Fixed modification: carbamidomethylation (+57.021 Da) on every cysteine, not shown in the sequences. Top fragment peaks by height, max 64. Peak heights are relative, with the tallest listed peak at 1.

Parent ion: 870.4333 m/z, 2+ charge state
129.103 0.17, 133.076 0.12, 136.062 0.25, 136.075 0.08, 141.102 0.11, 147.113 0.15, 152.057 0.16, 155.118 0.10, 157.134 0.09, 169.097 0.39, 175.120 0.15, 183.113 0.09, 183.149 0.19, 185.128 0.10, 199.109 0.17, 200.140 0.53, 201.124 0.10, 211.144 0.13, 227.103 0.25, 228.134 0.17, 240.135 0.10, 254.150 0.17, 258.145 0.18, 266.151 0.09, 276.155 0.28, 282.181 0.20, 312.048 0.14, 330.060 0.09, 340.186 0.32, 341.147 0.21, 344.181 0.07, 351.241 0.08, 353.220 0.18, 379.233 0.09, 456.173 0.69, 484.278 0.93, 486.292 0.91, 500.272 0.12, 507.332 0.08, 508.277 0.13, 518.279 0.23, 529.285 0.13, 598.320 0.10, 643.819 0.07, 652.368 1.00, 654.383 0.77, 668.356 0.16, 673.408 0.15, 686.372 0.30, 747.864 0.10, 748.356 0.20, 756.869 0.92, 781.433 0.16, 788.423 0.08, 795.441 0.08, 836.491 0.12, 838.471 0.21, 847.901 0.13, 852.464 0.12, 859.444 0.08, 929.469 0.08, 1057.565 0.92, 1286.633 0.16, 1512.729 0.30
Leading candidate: NLPENDPTADELRQK
Est. probability: 0.90
PTMs: none
Precursor mass error: +2.0 ppm
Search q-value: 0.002
Organism: Caenorhabditis elegans
Residues the ladder does not order: N1-L2, P3-E4, N5-D6, P7-A9, D10-Q14
Ions assigned: 129.103 (y1-H2O), 147.113 (y1), 200.140 (a2), 228.134 (b2), 258.145 (y2-NH3), 340.186 (internal LPE), 341.147 (internal PEN), 456.173 (internal PEND), 529.285 (y9^2), 643.819 (y11^2), 747.864 (y13-H2O^2), 748.356 (y13-NH3^2), 756.869 (y13^2), 788.423 (y6), 1057.565 (y9), 1286.633 (y11), 1512.729 (y13)

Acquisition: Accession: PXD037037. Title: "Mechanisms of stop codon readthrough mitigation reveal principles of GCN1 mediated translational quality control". Organisms in this study: Caenorhabditis elegans and Homo sapiens. The enzyme used for digestion was trypsin. Fragment spectra were generated by HCD and measured on Q Exactive HF.